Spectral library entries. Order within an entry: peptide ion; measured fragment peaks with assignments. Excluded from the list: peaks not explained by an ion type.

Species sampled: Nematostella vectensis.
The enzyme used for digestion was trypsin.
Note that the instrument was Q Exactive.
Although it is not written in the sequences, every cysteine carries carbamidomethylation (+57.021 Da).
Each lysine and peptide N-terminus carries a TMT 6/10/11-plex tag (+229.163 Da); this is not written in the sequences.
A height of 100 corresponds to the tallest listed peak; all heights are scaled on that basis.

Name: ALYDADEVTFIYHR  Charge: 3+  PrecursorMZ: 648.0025
102.0550;54.6 "imm E"
110.0712;38.2 "imm H"
120.0806;48.0 "imm F"
136.0753;22.5 "imm Y"
158.0919;12.4 "y1-NH3"
175.1184;100.0 "y1"
187.0708;17.5 "int DA"
201.1230;10.6 "int VT"
221.1276;18.4 "int TF-CO"
230.1694;44.2 "cleaved tag"
245.0760;23.1 "int DE"
249.1225;13.6 "int TF"
295.1507;18.5 "y2-NH3"
301.1285;14.9 "int YH"
301.2063;19.4 "b1"
312.1764;14.9 "y2"
414.2900;44.7 "b2"
458.2127;11.2 "y3-NH3"
475.2397;43.9 "y3"
577.3528;31.5 "b3"
588.3229;39.9 "y4"
692.3798;91.8 "b4"
735.3893;44.6 "y5"
763.4152;26.3 "b5"
836.4385;83.9 "y6"
878.4431;89.8 "b6"
935.5092;18.5 "y7"
979.4930;12.2 "a7"
1007.4849;58.6 "b7"
Match probability: 0.99

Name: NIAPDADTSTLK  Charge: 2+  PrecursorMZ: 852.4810
230.1693;100.0 "cleaved tag"
316.2167;12.0 "a1"
344.2117;71.9 "b1"
376.2744;49.1 "y1"
429.3007;37.3 "a2"
457.2955;68.8 "b2"
489.3584;18.6 "y2"
528.3320;77.1 "b3"
590.4051;13.4 "y3"
677.4364;11.0 "y4"
740.4110;22.9 "b5"
778.4828;35.2 "y5"
926.4752;20.5 "b7"
964.5471;26.7 "y7"
1176.6266;64.6 "y9"
1247.6641;25.1 "y10"
Match probability: 0.99

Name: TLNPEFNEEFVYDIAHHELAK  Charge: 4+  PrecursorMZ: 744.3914
102.0550;7.3 "imm E"
110.0712;16.1 "imm H"
120.0806;82.5 "imm F"
136.0753;5.4 "imm Y"
199.1071;11.5 "int PE-CO"
226.0814;5.5 "int NE-H2O"
227.1018;14.6 "int PE"
230.1694;7.8 "cleaved tag"
244.0919;11.2 "int NE"
259.0916;4.4 "int EE"
262.1176;9.1 "int FN"
331.2165;8.7 "b1"
373.1334;5.8 "int NEE"
376.2745;13.9 "y1"
391.1599;4.8 "int EFN"
444.3002;15.5 "b2"
447.3114;15.2 "y2"
530.3483;5.4 "a3"
558.3431;100.0 "b3"
560.3945;18.7 "y3"
655.3954;6.6 "b4"
689.4367;25.6 "y4"
756.4424;10.4 "a5"
767.4111;5.8 "b5-NH3"
784.4371;54.5 "b5"
826.4955;43.1 "y5"
903.5113;4.3 "a6"
931.5048;16.1 "b6"
963.5540;27.2 "y6"
1034.5911;16.0 "y7"
1045.5476;4.5 "b7"
1147.6750;12.8 "y8"
1174.5887;11.4 "b8"
1262.7015;13.1 "y9"
1303.6302;4.3 "b9"
1425.7635;27.6 "y10"
1524.8320;15.0 "y11"
1671.8995;14.0 "y12"
1800.9412;6.7 "y13"
Match probability: 0.99

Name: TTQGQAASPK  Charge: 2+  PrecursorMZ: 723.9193
230.1691;100.0 "cleaved tag"
331.2169;22.2 "b1"
376.2738;33.1 "y1"
473.3258;75.4 "y2"
560.3591;18.7 "y3"
631.4005;12.0 "y4"
702.4331;16.4 "y5"
745.3975;27.1 "b5"
816.4351;27.3 "b6"
887.4780;18.2 "b7"
974.5008;30.3 "b8"
1116.6107;10.5 "y9"
Match probability: 0.99